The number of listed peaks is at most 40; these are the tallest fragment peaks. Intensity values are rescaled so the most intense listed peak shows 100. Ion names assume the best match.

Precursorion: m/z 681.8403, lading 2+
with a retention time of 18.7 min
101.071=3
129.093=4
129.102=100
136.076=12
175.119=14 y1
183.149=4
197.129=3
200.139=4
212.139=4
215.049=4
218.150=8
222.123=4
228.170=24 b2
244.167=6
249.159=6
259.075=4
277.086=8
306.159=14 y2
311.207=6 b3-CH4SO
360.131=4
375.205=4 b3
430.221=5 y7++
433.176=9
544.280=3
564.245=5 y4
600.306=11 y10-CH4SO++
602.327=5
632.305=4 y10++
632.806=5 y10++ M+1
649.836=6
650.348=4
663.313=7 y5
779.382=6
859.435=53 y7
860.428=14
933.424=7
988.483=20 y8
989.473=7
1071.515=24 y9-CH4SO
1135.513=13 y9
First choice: VKM[+15.9949]EPVVEEMR (0.99)
Modifications: oxidation on M3
Calculated mass: 1361.6683 Da
Share of listed intensity explained: 47%
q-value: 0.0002
Source protein: Apolipoprotein A-I (APOA1, B5XBH3)
Residues: 159-169
Species: Salmo salar
Order not fixed by the main ion series: P5-V6

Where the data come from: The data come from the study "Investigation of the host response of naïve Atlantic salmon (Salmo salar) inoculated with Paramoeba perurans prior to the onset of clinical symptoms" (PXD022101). This sample is of Salmo salar origin. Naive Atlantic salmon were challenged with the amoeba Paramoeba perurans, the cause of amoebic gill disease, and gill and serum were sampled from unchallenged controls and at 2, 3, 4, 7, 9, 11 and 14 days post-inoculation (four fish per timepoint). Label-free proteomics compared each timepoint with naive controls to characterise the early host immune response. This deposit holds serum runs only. Experimental condition: material: blood serum. Digestion enzyme: trypsin. Acquisition: HCD on Q Exactive.